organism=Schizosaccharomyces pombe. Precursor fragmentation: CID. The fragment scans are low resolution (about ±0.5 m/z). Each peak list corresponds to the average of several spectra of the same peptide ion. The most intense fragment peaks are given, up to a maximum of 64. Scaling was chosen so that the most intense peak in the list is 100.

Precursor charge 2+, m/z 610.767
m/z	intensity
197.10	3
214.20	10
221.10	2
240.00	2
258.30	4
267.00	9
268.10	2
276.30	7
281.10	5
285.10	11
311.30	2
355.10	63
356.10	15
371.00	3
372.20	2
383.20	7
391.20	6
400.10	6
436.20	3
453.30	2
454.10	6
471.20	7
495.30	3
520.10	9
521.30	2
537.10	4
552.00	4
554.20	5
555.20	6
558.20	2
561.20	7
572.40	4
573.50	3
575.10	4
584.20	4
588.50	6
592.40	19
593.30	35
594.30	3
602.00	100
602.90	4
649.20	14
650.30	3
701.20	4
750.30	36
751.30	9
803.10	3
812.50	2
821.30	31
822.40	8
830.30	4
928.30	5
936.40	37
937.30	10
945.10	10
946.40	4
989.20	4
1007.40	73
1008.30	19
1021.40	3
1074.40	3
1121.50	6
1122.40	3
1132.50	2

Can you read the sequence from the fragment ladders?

Neutral mass 1219.519 Da (precursor m/z 610.767, 2+).

Reading the y ions from the C-terminus, with water plus a proton (19.018) as the start:
y ion 391.20: +372.18 = possibly W + W
y ion 520.10: +128.90 = E
y ion 649.20: +129.10 = E
y ion 750.30: +101.10 = T
y ion 821.30: +71.00 = A
y ion 936.40: +115.10 = D
y ion 1007.40: +71.00 = A
y ion 1121.50: +114.10 = N
Step from the last y ion to MH+: 99.03 = V

From a start of one proton (1.007), the b ions read from the N-terminal end:
b2 214.20: +213.19 = a gap that may be G + R, or N + V (this step gives no order)
b3 285.10: +70.90 = A
b4 400.10: +115.00 = D
b5 471.20: +71.10 = A
b7 701.20: +230.00 = a gap that may be D + D, or E + T, or M + V (this step gives no order)
b8 830.30: +129.10 = E
b10 1074.40: +244.10 = a gap that may be D + E, or F + P, or L/I + M, or M(+15.99) + P (this step gives no order)
Mass difference, last b ion to MH+ minus H2O: 128.12 = K/Q

Reading, N- to C-terminus: VNADATEE<244.10>(K/Q) (unresolved stretches are given as masses).

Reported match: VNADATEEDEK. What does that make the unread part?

244.10 Da is DE, whose residues add up to 244.070.
Whole peptide: calculated 1219.520 Da, measured 1219.519.

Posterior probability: 99%
Matched peaks:
- b2-NH3, 197.10
- b2, 214.20
- b3-H2O, 267.00
- b3, 285.10
- b4-NH3, 383.20
- y3, 391.20
- b4, 400.10
- b5-NH3, 454.10
- b5, 471.20
- y4, 520.10
- b6-H2O, 554.20
- b6-NH3, 555.20
- y10++, 561.20
- p-H2O++, 602.00
- y5, 649.20
- y5 iso1, 650.30
- b7, 701.20
- y6, 750.30
- y6 iso1, 751.30
- y7, 821.30
- y7 iso1, 822.40
- b8, 830.30
- b9-NH3, 928.30
- y8, 936.40
- y8 iso1, 937.30
- y9, 1007.40
- y9 iso1, 1008.30
- b10, 1074.40
- y10, 1121.50
- y10 iso1, 1122.40